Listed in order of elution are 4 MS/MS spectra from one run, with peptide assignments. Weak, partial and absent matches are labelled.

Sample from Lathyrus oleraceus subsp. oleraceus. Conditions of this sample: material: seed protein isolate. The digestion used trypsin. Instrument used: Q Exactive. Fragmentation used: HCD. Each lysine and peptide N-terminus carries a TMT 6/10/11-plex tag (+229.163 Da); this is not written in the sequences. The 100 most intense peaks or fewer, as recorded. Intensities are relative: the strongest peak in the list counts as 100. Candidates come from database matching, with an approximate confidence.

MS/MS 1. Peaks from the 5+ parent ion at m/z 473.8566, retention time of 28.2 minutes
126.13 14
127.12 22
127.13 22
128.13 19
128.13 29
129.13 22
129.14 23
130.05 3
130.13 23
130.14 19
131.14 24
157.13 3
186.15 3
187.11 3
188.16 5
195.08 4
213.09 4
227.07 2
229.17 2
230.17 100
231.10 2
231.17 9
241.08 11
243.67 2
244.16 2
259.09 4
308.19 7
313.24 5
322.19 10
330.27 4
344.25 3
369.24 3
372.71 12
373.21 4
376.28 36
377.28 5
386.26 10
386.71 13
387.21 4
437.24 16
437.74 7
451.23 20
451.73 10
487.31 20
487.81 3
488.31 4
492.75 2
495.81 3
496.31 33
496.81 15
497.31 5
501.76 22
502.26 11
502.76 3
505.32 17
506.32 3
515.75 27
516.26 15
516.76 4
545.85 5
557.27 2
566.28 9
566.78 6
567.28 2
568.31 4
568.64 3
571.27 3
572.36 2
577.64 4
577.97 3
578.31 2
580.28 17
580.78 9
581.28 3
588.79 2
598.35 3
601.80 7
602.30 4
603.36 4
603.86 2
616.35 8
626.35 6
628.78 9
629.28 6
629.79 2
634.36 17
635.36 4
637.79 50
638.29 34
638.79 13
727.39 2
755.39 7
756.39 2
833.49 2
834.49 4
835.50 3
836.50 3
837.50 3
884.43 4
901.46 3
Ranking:
1. RQEEEEEDVKEEK with an M+1 precursor | 0.99
Molecular formula: C91[13C]12H169N22[15N]3O37 | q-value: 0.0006 | Residues whose order the peaks leave open: R1-E3
Explained peaks: reporter ion 126.13, reporter ion 127.12, reporter ion 127.13, reporter ion 128.13, reporter ion 128.13, reporter ion 129.13, reporter ion 129.14, reporter ion 130.13, reporter ion 130.14, reporter ion 131.14, intact tag 230.17, int(EE-28) 231.10, intact tag isotope 231.17, int(EE-18) 241.08, y2-18(2+) 244.16, int(EE) 259.09, b3(2+) 322.19, y1 376.28, y1 isotope 377.28, b4(2+) 386.71, b4(2+) isotope 387.21, b5(2+) 451.23, b5(2+) isotope 451.73, y2-18 487.31, y2-18 isotope 488.31, y4(2+) 496.31, y4(2+) isotope 496.81, y4(2+) 2nd isotope 497.31, y2 505.32, y2 isotope 506.32, b6(2+) 515.75, b6(2+) isotope 516.26, b6(2+) 2nd isotope 516.76, y5(2+) 545.85, b7-18(2+) 571.27, int(DVK) 572.36, b10(3+) 577.64, b10(3+) isotope 577.97, b10(3+) 2nd isotope 578.31, b7(2+) 580.28, b7(2+) isotope 580.78, b7(2+) 2nd isotope 581.28, y6(2+) 603.36, y6(2+) isotope 603.86, y3-18 616.35, b3-17 626.35, b8-18(2+) 628.78, b8-18(2+) isotope 629.28, b8-18(2+) 2nd isotope 629.79, y3 634.36, y3 isotope 635.36, b8(2+) 637.79, b8(2+) isotope 638.29, b8(2+) 2nd isotope 638.79, b4-17 755.39, b4-17 isotope 756.39, b5-17 884.43, b5 901.46

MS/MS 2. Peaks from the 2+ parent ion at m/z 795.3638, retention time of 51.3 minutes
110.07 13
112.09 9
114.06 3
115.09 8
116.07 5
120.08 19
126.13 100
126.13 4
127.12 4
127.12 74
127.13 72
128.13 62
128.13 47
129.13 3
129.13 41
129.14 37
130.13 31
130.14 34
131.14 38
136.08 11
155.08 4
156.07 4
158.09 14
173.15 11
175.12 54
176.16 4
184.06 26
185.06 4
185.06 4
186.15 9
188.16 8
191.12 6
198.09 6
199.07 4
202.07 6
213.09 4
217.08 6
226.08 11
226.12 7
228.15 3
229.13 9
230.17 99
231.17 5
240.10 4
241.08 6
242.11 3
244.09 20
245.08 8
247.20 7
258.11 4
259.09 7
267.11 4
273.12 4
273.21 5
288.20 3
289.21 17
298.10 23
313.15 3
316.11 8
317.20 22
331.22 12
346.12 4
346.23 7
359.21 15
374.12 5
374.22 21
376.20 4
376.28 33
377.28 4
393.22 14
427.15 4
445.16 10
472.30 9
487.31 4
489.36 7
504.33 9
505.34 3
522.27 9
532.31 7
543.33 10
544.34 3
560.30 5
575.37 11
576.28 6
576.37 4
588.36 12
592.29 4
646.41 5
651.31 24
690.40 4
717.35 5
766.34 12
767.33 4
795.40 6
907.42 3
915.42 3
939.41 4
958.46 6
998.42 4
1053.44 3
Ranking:
1. SGW(diox)MTDEEFAR | 0.80
2. SGWM(diox)TDEEFAR | 0.10
Explained peaks (first sequence): immonium R-17 112.09, immonium F 120.08, reporter ion 126.13, reporter ion 126.13, reporter ion 127.12, reporter ion 127.12, reporter ion 127.13, reporter ion 128.13, reporter ion 128.13, reporter ion 129.13, reporter ion 129.13, reporter ion 129.14, reporter ion 130.13, reporter ion 130.14, reporter ion 131.14, y1-17 158.09, y1 175.12, y2-17 229.13, intact tag 230.17, intact tag isotope 231.17, a1 289.21, b1 317.20, int(TDE) 346.12, a2 346.23, int(DEE) 374.12, b2 374.22, y3-17 376.20, y3 393.22, y4 522.27, b3 592.29, y5 651.31, y6 766.34, y6 isotope 767.33, b6 939.41, y8 998.42

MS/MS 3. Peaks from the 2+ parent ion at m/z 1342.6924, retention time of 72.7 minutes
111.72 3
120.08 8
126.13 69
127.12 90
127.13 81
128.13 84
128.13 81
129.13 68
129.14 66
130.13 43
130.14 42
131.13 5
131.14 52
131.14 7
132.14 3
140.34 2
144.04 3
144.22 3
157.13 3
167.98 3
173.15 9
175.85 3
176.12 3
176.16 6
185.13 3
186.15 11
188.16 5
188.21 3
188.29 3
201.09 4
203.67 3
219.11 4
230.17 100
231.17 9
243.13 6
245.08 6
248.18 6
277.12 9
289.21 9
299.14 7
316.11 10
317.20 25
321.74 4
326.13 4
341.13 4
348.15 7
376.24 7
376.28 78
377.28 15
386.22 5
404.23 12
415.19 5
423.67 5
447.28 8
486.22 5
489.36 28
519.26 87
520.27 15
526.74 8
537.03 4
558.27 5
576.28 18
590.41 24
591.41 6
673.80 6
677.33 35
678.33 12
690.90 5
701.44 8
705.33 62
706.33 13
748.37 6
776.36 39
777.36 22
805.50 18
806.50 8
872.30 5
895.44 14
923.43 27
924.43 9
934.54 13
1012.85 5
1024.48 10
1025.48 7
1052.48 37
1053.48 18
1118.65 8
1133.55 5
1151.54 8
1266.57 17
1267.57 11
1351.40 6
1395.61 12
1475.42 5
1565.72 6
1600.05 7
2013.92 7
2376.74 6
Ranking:
1. SSDGEAFEVDEAVALESQTIK with an M+1 precursor | 0.99
Molecular formula: C110[13C]8H189N25[15N]2O43 | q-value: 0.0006 | Residues whose order the peaks leave open: A12-V13, A14-L15, S17-Q18
Explained peaks: immonium F 120.08, reporter ion 126.13, reporter ion 127.12, reporter ion 127.13, reporter ion 128.13, reporter ion 128.13, reporter ion 129.13, reporter ion 129.14, reporter ion 130.13, reporter ion 130.14, reporter ion 131.13, reporter ion 131.14, reporter ion 131.14, reporter ion isotope 132.14, int(AL-28) 157.13, int(AL) 185.13, int(EA) 201.09, int(AF) 219.11, intact tag 230.17, intact tag isotope 231.17, int(LE) 243.13, int(DE) 245.08, int(FE) 277.12, a1 289.21, int(DEA) 316.11, b1 317.20, int(EAF) 348.15, a2 376.24, y1 376.28, y1 isotope 377.28, b2-18 386.22, b2 404.23, y2 489.36, b3 519.26, b3 isotope 520.27, b4-18 558.27, b4 576.28, y3 590.41, y3 isotope 591.41, a5 677.33, a5 isotope 678.33, y4-17 701.44, b5 705.33, b5 isotope 706.33, a6 748.37, b6 776.36, b6 isotope 777.36, y5 805.50, y5 isotope 806.50, a7 895.44, b7 923.43, b7 isotope 924.43, y6 934.54, a8 1024.48, a8 isotope 1025.48, b8 1052.48, b8 isotope 1053.48, y8 1118.65, b9 1151.54, b10 1266.57, b10 isotope 1267.57, b11 1395.61, b13 1565.72

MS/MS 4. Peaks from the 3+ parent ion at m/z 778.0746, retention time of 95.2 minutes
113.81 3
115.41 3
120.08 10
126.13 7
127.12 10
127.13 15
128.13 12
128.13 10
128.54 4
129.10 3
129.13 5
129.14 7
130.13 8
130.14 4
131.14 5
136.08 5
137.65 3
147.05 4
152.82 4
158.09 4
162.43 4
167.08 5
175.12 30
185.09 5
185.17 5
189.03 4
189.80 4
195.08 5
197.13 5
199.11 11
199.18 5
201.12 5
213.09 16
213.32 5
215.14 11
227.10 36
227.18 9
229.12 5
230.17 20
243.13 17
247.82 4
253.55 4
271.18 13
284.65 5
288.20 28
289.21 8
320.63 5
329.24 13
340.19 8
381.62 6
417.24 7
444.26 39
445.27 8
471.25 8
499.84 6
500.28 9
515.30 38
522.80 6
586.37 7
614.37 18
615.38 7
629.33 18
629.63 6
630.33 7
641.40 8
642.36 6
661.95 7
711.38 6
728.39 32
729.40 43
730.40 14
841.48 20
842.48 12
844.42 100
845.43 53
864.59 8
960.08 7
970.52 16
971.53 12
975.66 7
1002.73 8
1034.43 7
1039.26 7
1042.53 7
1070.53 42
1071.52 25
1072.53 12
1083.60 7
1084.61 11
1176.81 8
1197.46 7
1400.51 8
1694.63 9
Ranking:
1. VDAVDDPELLELVEM(ox)ELR with an M+2 precursor | 0.99
Molecular formula: C98[13C]4H169N22[15N]O36S | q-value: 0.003 | Residues whose order the peaks leave open: P7-E8, L9-M15
Explained peaks: reporter ion 126.13, reporter ion 127.12, reporter ion 127.13, reporter ion 128.13, reporter ion 128.13, reporter ion 129.13, reporter ion 129.14, reporter ion 130.13, reporter ion 130.14, reporter ion 131.14, y1-17 158.09, y1 175.12, int(DP-28) 185.09, int(PE-28) 199.11, int(LL-28) 199.18, int(VE-28) 201.12, int(DP) 213.09, int(EL-28) 215.14, int(PE) 227.10, int(LL) 227.18, int(VE) 229.12, intact tag 230.17, int(EL) 243.13, y2-17 271.18, y2 288.20, y2 isotope 289.21, b1 329.24, int(PEL) 340.19, y3 417.24, b2 444.26, b2 isotope 445.27, int(ELVE) 471.25, y4-64 500.28, b3 515.30, a4 586.37, b4 614.37, b4 isotope 615.38, y5-64 629.33, y5-64 isotope 630.33, y6-64 728.39, b5 729.40, b5 isotope 730.40, y7-64 841.48, y7-64 isotope 842.48, b6 844.42, b6 isotope 845.43, y8-64 970.52, y8-64 isotope 971.53, a8 1042.53, b8 1070.53, b8 isotope 1071.52, b8 2nd isotope 1072.53, y9-64 1083.60, y9-64 isotope 1084.61